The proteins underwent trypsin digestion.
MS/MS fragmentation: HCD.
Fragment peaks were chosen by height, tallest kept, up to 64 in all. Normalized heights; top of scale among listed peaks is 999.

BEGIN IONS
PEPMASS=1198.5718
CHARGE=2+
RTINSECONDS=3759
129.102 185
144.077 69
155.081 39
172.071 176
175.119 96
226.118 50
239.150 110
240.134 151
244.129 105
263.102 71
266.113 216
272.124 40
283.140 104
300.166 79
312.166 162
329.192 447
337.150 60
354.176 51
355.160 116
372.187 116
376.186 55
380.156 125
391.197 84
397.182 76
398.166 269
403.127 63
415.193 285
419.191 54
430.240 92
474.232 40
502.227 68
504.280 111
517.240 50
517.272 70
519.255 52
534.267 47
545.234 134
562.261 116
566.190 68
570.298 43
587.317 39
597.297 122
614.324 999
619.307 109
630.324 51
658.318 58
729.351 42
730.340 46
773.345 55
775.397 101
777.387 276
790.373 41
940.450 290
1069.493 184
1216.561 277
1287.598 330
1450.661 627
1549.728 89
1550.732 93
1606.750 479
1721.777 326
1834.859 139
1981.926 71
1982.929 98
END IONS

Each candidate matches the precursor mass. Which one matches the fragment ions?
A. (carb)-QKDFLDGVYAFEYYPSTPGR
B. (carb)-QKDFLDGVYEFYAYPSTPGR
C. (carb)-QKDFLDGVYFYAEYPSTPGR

It is A, (carb)-QKDFLDGVYAFEYYPSTPGR.

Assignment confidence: firm, 99%
What each peak is: a1 = 144.077, int(PG) = 155.081, b1 = 172.071, y1 = 175.119, int(KD) = 244.129, int(DF) = 263.102, int(DGV) = 272.124, b2-NH3 = 283.140, b2 = 300.166, y3-NH3 = 312.166, y3 = 329.192, int(DFL) = 376.186, int(KDF) = 391.197, b3-H2O = 397.182, b3-NH3 = 398.166, b3 = 415.193, y4 = 430.240, int(KDFL) = 504.280, y5 = 517.272, a4 = 534.267, b4-NH3 = 545.234, b4 = 562.261, y6-NH3 = 597.297, y6 = 614.324, b5-NH3 = 658.318, b6-NH3 = 773.345, y7 = 777.387, b6 = 790.373, y8 = 940.450, y9 = 1069.493, y10 = 1216.561, y11 = 1287.598, y12 = 1450.661, y13 = 1549.728, y13 isotope = 1550.732, y14 = 1606.750, y15 = 1721.777, y16 = 1834.859, y17 = 1981.926, y17 isotope = 1982.929